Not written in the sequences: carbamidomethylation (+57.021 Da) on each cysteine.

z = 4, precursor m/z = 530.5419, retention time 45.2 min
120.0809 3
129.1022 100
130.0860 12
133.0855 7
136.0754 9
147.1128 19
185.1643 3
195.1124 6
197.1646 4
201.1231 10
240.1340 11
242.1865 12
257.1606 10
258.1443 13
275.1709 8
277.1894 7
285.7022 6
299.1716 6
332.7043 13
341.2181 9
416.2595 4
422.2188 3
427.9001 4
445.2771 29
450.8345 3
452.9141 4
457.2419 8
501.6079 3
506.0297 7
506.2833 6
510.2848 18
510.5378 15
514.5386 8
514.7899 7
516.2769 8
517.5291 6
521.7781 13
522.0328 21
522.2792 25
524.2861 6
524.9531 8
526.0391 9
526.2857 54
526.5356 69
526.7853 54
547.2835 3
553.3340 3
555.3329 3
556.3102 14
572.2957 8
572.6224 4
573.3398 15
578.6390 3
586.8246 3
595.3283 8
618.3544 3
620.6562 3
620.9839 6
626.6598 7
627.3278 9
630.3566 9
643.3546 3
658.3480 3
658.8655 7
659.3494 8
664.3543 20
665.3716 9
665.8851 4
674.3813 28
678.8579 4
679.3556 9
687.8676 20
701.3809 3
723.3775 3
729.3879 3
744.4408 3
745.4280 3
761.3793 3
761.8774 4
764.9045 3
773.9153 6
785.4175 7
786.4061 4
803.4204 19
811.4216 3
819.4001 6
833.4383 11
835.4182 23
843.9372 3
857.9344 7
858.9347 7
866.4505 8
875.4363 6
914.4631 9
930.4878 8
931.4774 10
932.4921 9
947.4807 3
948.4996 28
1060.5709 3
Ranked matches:
1. KLKEVM[Oxidation]DSLKQETQGLQK - 99%
PTMs: oxidation on M6 | Molecular formula: C90H159N25O31S | Monoisotopic mass: 2118.1355 Da | Intensity explained: 67% | Cleavages seen: 16 of 17 | Protein: Structural maintenance of chromosomes protein 4 (SMC4, Q9NTJ3) | Stretches of unproven order: E4-V5
Peak identities: y1-H2O 129.1022; y1-NH3 130.0860; y1 147.1128; int(SL) 201.1231; b2 242.1865; y2-H2O 257.1606; y2-NH3 258.1443; y2 275.1709; int(QGL) 299.1716; b7-NH3^2+ 422.2188; y4 445.2771; y8-H2O^2+ 457.2419; parent-CH4SO^4+ 514.5386; parent-CH4SO^4+ isotope 514.7899; b13^3+ 516.2769; b9-H2O^2+ 521.7781; b9-NH3^2+ 522.2792; parent-H2O^4+ 526.0391; parent-NH3^4+ 526.2857; parent-NH3^4+ isotope 526.5356; parent-NH3^4+ 2nd isotope 526.7853; y5-NH3 556.3102; y5 573.3398; y16^3+ 626.6598; y11^2+ 630.3566; b17^3+ 658.3480; b11^2+ 658.8655; y17^3+ 664.3543; y6 674.3813; y12-H2O^2+ 678.8579; y12-NH3^2+ 679.3556; y12^2+ 687.8676; b12^2+ 723.3775; y13-CH4SO^2+ 729.3879; b6 745.4280; y13^2+ 761.3793; y13^2+ isotope 761.8774; b13-H2O^2+ 764.9045; b13^2+ 773.9153; y7-H2O 785.4175; y7-NH3 786.4061; y7 803.4204; b15-NH3^2+ 857.9344; b15^2+ 866.4505; y15^2+ 875.4363; y8-NH3 914.4631; y16-H2O^2+ 930.4878; y8 931.4774; b8 947.4807; b9 1060.5709

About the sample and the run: The sample was taken from Homo sapiens. The digest was prepared with trypsin. The data were collected using HCD fragmentation.